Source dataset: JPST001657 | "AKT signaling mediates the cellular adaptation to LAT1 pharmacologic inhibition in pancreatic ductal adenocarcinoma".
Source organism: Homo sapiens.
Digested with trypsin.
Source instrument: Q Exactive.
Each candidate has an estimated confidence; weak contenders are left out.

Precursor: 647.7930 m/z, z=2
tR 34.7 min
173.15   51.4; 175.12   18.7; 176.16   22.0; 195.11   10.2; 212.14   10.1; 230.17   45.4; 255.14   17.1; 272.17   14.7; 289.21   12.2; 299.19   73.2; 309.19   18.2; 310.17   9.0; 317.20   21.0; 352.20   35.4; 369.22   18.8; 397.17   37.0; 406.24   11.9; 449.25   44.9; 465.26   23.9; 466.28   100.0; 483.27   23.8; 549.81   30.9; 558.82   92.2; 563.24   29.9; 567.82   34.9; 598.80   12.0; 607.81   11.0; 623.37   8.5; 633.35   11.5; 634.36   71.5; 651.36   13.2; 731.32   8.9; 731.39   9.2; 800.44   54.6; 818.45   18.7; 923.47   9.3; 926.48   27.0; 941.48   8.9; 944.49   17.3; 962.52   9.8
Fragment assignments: y1 +R at 175.12 | y2 +P at 272.17 | y3 +P at 369.22 | y4 +P at 466.28 | y6 +PA at 634.36 | b1 +[+229.1629]-S[+79.9663] at 397.17 | y2-NH3 at 255.14 | y3-NH3 at 352.20 | y4-NH3 at 449.25 | y8-H3PO4 at 800.44 | b3-H3PO4 at 563.24 | b5-H3PO4 at 731.32 | precursor-H3PO4^2+ at 598.80 | internal-PP at 195.11 | cleaved tag at 230.17
Putative peptide: [+229.1629]-S[+79.9663]PS[+79.9663]PAPPPR (0.99)
Calculated monoisotopic mass: 1293.5723 Da; Precursor error: -0.6 ppm; Backbone bonds with an ion: 6 of 8; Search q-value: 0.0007; Species: Homo sapiens; Precursor neutral mass: 1293.571 Da